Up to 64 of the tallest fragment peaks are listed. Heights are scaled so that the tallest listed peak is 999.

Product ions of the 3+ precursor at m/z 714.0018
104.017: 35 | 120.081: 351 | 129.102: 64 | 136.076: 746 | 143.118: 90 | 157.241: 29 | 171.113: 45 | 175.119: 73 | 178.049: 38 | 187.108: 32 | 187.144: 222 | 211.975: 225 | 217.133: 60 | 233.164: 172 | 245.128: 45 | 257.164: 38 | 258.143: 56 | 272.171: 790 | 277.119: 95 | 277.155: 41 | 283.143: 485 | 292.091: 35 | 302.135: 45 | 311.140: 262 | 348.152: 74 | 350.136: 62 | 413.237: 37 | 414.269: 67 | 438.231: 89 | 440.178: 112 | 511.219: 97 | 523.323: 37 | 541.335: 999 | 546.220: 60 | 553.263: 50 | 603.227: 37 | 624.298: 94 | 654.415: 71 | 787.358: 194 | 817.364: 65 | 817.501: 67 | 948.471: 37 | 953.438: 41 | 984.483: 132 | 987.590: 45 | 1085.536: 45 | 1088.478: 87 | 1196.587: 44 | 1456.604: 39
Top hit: VAGGYYDQVVSDVYADYQK
Confidence: 90%
Competing matches: n/a
Modifications: none | Molecular formula: C97H138N22O33 | Theoretical neutral mass: 2138.9797 Da | Precursor error: +1.8 ppm | Share of listed intensity explained: 25% | Cleavages seen: 7 of 18 | Neutral mass: 2138.984 Da | Residues the ladder does not order: V1-A2, G3-V9, S11-V13, Y17-K19
Annotated peaks: 129.10 -> y1-18 | 136.08 -> immonium Y | 143.12 -> a2 | 171.11 -> b2 | 258.14 -> y2-17 | 302.14 -> VSD internal | 350.14 -> YAD internal | 438.23 -> y3 | 553.26 -> y4 | 624.30 -> y5 | 787.36 -> y6 | 953.44 -> b9 | 1088.48 -> y9

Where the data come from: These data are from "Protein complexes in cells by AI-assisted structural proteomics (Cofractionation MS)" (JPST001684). Sample from Bacillus subtilis subsp. subtilis str. 168. The sample: strain: 168. The protease used was trypsin. Spectrometer: Q Exactive.